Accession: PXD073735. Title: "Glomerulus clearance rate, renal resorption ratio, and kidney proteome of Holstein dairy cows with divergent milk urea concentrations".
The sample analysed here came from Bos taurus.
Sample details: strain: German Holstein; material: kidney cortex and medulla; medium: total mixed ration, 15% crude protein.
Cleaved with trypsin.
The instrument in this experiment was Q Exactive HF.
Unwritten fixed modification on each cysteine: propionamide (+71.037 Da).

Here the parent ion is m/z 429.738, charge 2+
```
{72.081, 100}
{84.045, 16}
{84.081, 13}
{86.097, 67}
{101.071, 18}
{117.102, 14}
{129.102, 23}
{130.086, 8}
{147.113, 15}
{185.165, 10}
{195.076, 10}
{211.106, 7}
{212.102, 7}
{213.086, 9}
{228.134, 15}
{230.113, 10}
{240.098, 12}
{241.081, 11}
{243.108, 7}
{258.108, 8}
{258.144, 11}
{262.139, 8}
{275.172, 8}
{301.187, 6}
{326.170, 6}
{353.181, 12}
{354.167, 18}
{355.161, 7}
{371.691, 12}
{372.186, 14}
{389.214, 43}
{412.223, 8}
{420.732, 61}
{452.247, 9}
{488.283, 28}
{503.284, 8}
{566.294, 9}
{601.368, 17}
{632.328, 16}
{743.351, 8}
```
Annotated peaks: y1 at 147.113, y2 at 275.172, y3 at 389.214, y4 at 488.283, y5 at 601.368, y5++ at 301.187, b2 at 258.108, y1-H2O at 129.102, y1-NH3 at 130.086, y2-NH3 at 258.144, y3-NH3 at 372.186, b2-H2O at 240.098, b2-NH3 at 241.081, b3-H2O at 353.181, b3-NH3 at 354.167, b4-H2O at 452.247, b5-H2O at 566.294, a1 at 101.071, a2 at 230.113, precursor-H2O++ at 420.732, internal NQ at 243.108, imm(V) at 72.081, imm(E-H2O) at 84.045, imm(K-NH3) at 84.081, imm(L/I) at 86.097
ID: QELVNQK
Est. probability: 0.99
Mods: none
Chemical formula: C36H63N11O13
Monoisotopic mass: 857.4607 Da
Bonds covered: 5 of 6
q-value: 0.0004
Protein: Phosphatidylinositol transfer protein alpha isoform (PITPNA, Q2HJ54)
Position in protein: 179-185
Species: Bos taurus
Precursor neutral mass: 857.461 Da
Residues the ladder does not order: Q1-E2